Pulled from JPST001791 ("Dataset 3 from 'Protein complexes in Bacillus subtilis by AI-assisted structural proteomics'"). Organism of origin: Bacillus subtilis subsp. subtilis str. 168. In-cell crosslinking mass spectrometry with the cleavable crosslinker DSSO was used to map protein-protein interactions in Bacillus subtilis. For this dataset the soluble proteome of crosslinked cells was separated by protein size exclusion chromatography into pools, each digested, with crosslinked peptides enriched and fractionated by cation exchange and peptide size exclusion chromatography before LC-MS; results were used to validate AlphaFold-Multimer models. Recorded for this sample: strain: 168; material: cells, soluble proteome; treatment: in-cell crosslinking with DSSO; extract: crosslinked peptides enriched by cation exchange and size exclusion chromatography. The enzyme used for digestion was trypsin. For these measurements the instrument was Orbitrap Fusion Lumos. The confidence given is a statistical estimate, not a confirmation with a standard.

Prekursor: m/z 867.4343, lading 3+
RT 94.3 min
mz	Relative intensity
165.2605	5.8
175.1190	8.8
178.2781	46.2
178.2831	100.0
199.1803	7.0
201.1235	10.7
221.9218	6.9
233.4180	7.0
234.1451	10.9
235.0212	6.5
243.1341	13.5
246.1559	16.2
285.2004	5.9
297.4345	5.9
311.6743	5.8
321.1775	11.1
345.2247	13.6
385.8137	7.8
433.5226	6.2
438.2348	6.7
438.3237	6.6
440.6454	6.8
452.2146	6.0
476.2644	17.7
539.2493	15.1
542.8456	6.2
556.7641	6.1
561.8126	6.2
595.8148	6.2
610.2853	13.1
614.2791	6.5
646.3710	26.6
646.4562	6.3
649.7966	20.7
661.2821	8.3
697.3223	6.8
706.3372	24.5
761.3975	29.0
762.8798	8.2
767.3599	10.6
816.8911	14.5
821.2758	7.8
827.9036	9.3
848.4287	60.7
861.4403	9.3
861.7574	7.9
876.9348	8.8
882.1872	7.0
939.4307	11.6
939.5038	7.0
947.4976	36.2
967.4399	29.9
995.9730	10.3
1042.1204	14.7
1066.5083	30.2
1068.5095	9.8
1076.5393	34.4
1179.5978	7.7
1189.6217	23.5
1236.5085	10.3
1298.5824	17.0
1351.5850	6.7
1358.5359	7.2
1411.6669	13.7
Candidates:
1) IENQEGVDNIDAILEVSDGLMVAR, probability 99%
Modifications: none
Molecular formula: C109H182N30O41S
Explained intensity: 35%
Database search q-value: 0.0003
Source protein: Pyruvate kinase (pyk, P80885)
Protein's organism: Bacillus subtilis
Measured neutral mass: 2599.281 Da
Residues the ladder does not order: I1-E2, N3-E5, G6-A12, G19-L20
What each peak is:
- y8, 848.4287
- y9, 947.4976
- y10, 1076.5393
- y7, 761.3975
- y6, 646.3710
- y11, 1189.6217
- y4, 476.2644
- b12, 1298.5824
- y2, 246.1559
- b13, 1411.6669
- y3, 345.2247
- b2, 243.1341
- y1, 175.1190
- precursor-NH3^3, 861.7574
- b5, 614.2791
Probable second peptide in the scan: VSAGEDDTSKDMLALVDELASMSSK [z=3] - y2 234.1451, y3 321.1775, y4 452.2146, y5 539.2493, y6 610.2853, y9 967.4399, y10 1066.5083, y11 1179.5978, b12 1236.5085